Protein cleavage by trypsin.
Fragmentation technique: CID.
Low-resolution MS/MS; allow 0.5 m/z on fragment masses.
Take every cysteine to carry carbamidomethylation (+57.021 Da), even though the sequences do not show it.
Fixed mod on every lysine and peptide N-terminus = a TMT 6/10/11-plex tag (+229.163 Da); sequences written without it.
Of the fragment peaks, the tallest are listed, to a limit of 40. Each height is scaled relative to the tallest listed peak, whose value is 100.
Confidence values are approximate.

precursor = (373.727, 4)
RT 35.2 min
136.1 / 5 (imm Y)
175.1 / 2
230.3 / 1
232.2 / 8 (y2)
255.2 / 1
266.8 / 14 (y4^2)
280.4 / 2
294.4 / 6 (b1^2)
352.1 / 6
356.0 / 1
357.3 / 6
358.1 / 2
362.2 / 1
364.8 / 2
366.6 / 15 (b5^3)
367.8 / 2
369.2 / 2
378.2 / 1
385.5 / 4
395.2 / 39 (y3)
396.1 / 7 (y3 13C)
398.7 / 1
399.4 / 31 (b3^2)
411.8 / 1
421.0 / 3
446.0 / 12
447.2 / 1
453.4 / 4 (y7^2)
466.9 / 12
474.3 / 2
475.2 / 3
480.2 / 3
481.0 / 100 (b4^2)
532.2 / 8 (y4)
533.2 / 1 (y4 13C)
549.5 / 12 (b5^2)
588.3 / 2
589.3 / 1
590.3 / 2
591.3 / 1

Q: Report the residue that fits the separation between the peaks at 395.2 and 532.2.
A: Between the peaks lies a gap of 137.0, matching histidine (H), for which the residue mass is 137.1.

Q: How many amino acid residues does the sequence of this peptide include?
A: 8 amino acid residues.

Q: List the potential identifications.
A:
1) KPLYHYGR (firm)